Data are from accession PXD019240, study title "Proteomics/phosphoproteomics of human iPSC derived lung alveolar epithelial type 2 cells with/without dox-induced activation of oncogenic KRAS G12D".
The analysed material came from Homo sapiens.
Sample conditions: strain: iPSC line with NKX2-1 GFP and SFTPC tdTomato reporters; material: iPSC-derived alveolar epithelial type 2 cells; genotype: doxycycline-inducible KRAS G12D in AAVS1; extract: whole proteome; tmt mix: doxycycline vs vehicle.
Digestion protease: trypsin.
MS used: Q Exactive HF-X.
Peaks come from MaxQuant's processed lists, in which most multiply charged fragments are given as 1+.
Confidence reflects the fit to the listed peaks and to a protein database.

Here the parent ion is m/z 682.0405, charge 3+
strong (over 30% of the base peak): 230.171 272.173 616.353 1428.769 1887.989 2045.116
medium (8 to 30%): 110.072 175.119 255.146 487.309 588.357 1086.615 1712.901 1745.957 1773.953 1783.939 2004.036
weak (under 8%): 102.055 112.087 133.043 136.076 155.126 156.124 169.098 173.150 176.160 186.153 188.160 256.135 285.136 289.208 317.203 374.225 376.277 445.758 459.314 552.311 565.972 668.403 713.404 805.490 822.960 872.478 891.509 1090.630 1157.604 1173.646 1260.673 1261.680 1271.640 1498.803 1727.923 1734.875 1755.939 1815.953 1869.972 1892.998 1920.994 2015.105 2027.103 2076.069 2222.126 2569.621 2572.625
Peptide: (tmt)-SGLEPASSPSK(tmt)GSEPR
Confidence in the match: 0.99
Mods: a TMT 6/10/11-plex tag on the N-terminus and a TMT 6/10/11-plex tag on K11 | Elemental formula: C81[13C]8H148N22[15N]2O30 | Monoisotopic mass: 2043.1002 Da | Precursor error: -0.3 ppm | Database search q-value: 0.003 | Source protein: Nuclear receptor corepressor 2 (NCOR2, Q9Y618) | Residues: 1964-1979 | Organism: Homo sapiens | Order taken from the database: P9-E14
Fragment matches: 102.055 immonium E | 112.087 immonium R-NH3 | 175.119 y1 | 230.171 intact tag | 255.146 y2-NH3 | 272.173 y2 | 289.208 a1 | 317.203 b1 | 374.225 b2 | 459.314 a3 | 487.309 b3 | 588.357 a4 | 616.353 b4 | 713.404 b5 | 1086.615 y8 | 1173.646 y9 | 1260.673 y10 | 1261.680 y10 13C | 1428.769 y12 | 1727.923 y15